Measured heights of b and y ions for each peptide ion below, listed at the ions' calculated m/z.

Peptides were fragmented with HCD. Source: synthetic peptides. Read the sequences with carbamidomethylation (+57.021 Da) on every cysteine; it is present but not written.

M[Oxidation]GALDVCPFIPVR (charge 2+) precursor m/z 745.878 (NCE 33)
175.12; 16.0 (y1)
205.06; 79.0 (b2)
274.19; 2.0 (y2)
276.10; 81.0 (b3)
364.73; 2.0 (y6^2)
371.24; 100.0 (y3)
389.19; 8.0 (b4)
444.74; 4.0 (y7^2)
484.32; 9.0 (y4)
504.21; 22.0 (b5)
603.28; 7.0 (b6)
631.39; 3.0 (y5)
728.45; 90.0 (y6)
763.31; 4.0 (b7)
888.48; 85.0 (y7)
987.54; 49.0 (y8)
1007.43; 2.0 (b9)
1102.57; 75.0 (y9)
1215.66; 57.0 (y10)
1286.69; 6.0 (y11)
1343.71; 7.0 (y12)

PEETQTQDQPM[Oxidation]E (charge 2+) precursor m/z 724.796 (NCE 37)
148.06; 3.0 (y1)
227.10; 24.0 (b2)
295.10; 33.0 (y2)
356.15; 27.0 (b3)
392.15; 100.0 (y3)
457.19; 13.0 (b4)
520.21; 1.0 (y4)
585.25; 12.0 (b5)
686.30; 6.0 (b6)
814.36; 5.0 (b7)
929.38; 6.0 (b8)
1057.44; 3.0 (b9)

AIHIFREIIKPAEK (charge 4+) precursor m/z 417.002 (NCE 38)
147.11; 71.0 (y1)
185.13; 11.0 (b2)
222.63; 46.0 (y4^2)
276.16; 46.0 (y2)
286.67; 2.0 (y5^2)
322.19; 37.0 (b3)
347.19; 66.0 (y3)
369.72; 9.0 (b6^2)
410.91; 1.0 (y10^3)
434.25; 26.0 (b7^2)
435.27; 6.0 (b4)
444.25; 100.0 (y4)
448.61; 3.0 (y11^3)
490.79; 5.0 (b8^2)
494.29; 13.0 (y12^3)
542.33; 2.0 (y9^2)
572.34; 9.0 (y5)
615.86; 13.0 (y10^2)
672.41; 10.0 (y11^2)
685.42; 2.0 (y6)
738.44; 3.0 (b6)
867.48; 14.0 (b7)
927.55; 9.0 (y8)
980.57; 6.0 (b8)

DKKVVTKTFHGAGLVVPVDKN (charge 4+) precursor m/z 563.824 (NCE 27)
133.06; 6.5 (y1)
244.13; 6.5 (b2)
261.16; 3.2 (y2)
286.66; 65.6 (y5^2)
336.19; 7.5 (y6^2)
372.22; 2.1 (b3)
376.18; 7.5 (y3)
457.26; 5.4 (b13^3)
471.29; 3.2 (b4)
475.25; 6.5 (y4)
494.95; 17.2 (b14^3)
506.30; 2.1 (y10^2)
527.98; 14.0 (b15^3)
561.00; 3.2 (b16^3)
570.36; 2.1 (b5)
572.30; 100.0 (y5)
593.35; 1.1 (b17^3)
656.87; 1.1 (b12^2)
670.39; 2.1 (y19^3)
671.37; 7.5 (y6)
685.38; 6.5 (b13^2)
741.92; 46.2 (b14^2)
770.44; 2.1 (y7)
791.46; 95.7 (b15^2)
840.99; 22.6 (b16^2)